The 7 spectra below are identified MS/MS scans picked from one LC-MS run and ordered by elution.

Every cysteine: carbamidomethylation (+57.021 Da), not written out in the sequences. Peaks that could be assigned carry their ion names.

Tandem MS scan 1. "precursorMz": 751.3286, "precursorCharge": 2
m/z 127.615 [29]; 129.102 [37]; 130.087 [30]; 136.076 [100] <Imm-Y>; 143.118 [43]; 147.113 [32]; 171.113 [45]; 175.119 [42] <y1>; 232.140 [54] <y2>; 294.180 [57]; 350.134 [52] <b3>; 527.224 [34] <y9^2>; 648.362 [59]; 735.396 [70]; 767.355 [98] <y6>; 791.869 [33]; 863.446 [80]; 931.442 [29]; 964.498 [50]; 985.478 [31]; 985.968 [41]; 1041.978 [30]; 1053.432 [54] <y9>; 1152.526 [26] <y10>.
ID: GEYVGNDPWHDGR, probability 90%
Modified residues: none | Share of listed intensity explained: 40% | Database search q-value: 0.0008

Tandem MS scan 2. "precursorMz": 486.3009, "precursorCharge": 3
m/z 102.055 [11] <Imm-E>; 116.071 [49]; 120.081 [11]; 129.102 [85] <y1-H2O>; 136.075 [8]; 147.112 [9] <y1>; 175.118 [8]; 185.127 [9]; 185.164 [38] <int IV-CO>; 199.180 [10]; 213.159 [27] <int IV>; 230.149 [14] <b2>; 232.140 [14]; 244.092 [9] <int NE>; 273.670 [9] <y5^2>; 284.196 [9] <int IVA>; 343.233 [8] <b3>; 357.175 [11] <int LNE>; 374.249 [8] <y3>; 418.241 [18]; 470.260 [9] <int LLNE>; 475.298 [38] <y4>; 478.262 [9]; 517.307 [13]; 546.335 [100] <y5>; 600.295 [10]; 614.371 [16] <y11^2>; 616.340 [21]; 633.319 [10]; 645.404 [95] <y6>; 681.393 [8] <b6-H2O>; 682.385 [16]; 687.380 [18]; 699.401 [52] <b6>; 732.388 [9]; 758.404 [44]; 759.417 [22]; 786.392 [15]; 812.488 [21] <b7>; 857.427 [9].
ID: TKLLNEIVATARK, probability 99%
Modified residues: none | Share of listed intensity explained: 64% | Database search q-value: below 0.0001

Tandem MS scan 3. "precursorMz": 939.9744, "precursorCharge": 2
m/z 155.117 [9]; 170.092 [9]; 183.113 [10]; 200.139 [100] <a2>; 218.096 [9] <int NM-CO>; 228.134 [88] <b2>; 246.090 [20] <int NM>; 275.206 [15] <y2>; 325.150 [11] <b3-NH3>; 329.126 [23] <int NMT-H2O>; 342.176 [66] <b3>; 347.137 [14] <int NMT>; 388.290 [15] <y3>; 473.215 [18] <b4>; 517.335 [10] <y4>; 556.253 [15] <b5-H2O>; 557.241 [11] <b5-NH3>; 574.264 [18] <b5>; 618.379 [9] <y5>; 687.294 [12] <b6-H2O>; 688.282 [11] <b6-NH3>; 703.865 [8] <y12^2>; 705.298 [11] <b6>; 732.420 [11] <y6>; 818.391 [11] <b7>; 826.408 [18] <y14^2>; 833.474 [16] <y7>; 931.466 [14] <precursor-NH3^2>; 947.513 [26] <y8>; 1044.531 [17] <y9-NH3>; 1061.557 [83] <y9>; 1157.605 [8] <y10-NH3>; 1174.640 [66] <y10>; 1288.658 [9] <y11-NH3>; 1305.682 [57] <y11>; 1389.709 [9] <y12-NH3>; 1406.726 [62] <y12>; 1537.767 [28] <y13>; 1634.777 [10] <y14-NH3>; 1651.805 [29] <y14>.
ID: NINMTMINNTNTELKK, probability 99%
Modified residues: none | Share of listed intensity explained: 97% | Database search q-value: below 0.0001

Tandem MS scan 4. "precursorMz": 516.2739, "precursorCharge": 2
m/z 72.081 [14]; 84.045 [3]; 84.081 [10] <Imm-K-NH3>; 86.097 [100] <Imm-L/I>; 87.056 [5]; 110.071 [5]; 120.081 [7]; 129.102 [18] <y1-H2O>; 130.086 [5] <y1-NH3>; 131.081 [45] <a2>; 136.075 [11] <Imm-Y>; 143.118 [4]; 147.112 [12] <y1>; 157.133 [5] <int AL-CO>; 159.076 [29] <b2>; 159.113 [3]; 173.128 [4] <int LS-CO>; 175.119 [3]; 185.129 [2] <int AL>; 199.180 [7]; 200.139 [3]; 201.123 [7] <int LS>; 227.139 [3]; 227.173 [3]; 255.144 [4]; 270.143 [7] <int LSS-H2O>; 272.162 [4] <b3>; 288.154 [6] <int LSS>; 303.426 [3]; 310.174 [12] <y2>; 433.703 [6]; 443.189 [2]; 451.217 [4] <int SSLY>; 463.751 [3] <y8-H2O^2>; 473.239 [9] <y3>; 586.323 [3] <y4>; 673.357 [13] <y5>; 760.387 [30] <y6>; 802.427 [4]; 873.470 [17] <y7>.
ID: SALSSLYYK, probability 99%
Modified residues: none | Share of listed intensity explained: 82% | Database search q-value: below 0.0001

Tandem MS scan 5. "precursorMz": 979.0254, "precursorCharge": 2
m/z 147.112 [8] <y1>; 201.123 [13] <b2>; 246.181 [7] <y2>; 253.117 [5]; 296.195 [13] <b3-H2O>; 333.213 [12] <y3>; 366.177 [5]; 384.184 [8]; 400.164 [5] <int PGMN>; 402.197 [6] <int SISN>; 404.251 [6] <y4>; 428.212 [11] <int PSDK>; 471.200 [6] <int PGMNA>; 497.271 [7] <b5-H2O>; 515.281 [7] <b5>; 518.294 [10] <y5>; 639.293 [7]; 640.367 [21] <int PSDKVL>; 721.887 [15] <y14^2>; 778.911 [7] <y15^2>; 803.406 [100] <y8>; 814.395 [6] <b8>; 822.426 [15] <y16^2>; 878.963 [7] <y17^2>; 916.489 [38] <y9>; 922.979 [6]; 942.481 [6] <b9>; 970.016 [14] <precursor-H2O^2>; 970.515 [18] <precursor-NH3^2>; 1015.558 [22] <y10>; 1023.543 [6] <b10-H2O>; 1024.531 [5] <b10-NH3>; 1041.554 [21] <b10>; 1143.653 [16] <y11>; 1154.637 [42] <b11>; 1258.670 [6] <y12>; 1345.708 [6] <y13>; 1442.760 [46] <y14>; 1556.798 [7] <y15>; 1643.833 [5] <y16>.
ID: ISISNPSDKVLPGMNASVK, probability 99%
Modified residues: none | Share of listed intensity explained: 94% | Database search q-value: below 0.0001

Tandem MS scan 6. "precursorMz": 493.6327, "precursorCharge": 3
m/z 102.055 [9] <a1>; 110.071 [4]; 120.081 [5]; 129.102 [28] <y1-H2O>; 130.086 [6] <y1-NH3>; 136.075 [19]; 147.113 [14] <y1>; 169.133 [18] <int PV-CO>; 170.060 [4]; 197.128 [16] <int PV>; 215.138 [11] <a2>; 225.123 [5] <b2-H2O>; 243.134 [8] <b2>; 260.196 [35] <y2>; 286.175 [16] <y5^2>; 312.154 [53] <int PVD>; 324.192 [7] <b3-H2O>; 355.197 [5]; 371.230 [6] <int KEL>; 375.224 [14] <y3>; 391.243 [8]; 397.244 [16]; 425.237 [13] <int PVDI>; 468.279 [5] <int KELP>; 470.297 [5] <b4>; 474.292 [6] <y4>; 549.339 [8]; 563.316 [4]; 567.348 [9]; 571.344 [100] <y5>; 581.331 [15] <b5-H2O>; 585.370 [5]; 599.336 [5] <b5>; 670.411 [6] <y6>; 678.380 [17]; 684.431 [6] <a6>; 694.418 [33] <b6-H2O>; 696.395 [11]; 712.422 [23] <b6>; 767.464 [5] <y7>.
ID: ELVKELPVPVDIK, probability 99%
Modified residues: none | Share of listed intensity explained: 80% | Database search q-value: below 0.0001

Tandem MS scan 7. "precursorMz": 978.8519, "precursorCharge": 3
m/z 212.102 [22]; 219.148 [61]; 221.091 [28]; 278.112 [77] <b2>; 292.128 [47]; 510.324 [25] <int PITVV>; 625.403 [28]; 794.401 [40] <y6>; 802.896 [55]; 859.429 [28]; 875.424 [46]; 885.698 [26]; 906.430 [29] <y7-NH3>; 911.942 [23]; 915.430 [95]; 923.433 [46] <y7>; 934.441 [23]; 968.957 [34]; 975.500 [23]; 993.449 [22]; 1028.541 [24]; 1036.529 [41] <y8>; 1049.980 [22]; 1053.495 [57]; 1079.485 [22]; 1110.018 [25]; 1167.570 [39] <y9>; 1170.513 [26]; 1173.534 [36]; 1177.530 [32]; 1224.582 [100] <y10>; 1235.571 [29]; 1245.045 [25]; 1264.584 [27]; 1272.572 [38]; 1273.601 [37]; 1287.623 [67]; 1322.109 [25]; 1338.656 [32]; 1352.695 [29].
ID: YNLPITVVILNNENLGMIEYEQQVK, probability 90%
Modified residues: none | Share of listed intensity explained: 26% | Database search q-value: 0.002

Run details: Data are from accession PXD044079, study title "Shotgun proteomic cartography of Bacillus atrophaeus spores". The sample was sourced from Bacillus atrophaeus ATCC 9372. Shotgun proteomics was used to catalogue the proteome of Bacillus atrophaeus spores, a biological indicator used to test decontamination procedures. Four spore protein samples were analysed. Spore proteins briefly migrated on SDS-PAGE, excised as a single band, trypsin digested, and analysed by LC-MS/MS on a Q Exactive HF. Sample conditions: strain: ATCC 9372; material: spores; extract: SDS-PAGE single band, trypsin digest. Cleaved with trypsin. Instrument: Q Exactive HF.